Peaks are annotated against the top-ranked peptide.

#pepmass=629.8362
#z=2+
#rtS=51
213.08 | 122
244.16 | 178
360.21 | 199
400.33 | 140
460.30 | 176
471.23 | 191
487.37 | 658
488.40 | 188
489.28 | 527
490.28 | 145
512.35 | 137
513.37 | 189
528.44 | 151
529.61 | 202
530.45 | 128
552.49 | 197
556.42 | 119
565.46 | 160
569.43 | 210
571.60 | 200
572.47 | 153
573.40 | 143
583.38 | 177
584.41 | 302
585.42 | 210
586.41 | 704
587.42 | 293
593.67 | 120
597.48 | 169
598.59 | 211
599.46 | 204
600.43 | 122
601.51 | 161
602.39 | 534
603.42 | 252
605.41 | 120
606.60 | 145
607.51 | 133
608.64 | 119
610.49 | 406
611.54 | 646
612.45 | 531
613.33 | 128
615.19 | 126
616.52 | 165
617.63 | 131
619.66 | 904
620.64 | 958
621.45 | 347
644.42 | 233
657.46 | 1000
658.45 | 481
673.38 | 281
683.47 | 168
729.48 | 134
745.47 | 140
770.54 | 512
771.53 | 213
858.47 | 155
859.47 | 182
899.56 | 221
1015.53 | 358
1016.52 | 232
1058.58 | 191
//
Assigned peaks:
244.16 y2 +PK
400.33 y3 +R
487.37 y4 +S
586.41 y5 +V
657.46 y6 +A
770.54 y7 +L
899.56 y8 +E
552.49 y10++ +GF
213.08 b2 +[Delta:H(2)C(2)]-EG
360.21 b3 +F
489.28 b4 +E
602.39 b5 +L
673.38 b6 +A
859.47 b8 +VS
1015.53 b9 +R
569.43 y5-NH3
471.23 b4-H2O
620.64 prec-H2O++
488.40 y4 isotope
490.28 b4 isotope
587.42 y5 isotope
603.42 b5 isotope
658.45 y6 isotope
771.53 y7 isotope
1016.52 b9 isotope
First choice: [Delta:H(2)C(2)]-EGFELAVSRPK
Match confidence: 85%
Modified residues: an acetaldehyde adduct on the N-terminus; Calculated monoisotopic mass: 1257.6717 Da; Precursor mass error: -11.0 ppm; Backbone bonds with an ion: 9 of 10; Observed mass: 1257.658 Da

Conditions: The peptides result from digestion with trypsin. For these measurements the instrument was LTQ Orbitrap Velos. The fragment scans are low resolution (about ±0.5 m/z).